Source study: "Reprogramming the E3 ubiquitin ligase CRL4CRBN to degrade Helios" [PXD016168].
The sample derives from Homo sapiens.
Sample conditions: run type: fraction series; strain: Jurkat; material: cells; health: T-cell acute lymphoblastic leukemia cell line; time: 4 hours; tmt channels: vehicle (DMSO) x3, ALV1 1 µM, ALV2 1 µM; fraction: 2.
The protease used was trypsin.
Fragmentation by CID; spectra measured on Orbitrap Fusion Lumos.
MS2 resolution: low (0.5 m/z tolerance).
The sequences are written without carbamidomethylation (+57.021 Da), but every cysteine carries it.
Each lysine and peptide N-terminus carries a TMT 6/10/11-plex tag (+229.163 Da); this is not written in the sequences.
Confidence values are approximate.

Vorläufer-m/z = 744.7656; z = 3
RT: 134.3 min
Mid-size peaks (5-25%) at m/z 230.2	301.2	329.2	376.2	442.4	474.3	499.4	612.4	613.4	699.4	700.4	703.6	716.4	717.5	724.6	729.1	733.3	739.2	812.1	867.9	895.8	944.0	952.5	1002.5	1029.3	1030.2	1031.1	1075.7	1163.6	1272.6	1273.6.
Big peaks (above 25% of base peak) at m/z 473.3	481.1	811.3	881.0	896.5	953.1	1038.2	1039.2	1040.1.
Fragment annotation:
- 376.2: y1
- 473.3: y2
- 716.4: y4
- 481.1: y6(2+)
- 1075.7: y7
- 703.6: y11(2+)
- 811.3: y13(2+)
- 867.9: y14(2+)
- 895.8: y15(2+)
- 952.5: y16(2+)
- 329.2: b1
- 442.4: b2
- 499.4: b3
- 612.4: b4
- 699.4: b5
- 1272.6: b11
- 881.0: b15(2+)
- 301.2: a1
- 474.3: y2+i
- 613.4: b4+i
- 700.4: b5+i
Top hit: VLGLSQGSVSDMLSRPK
Match confidence: 0.99
Close rivals: n/a
PTMs: only the fixed ones
Mass error: +1.6 ppm
Matched intensity: 48%
Cleavages seen: 11 of 16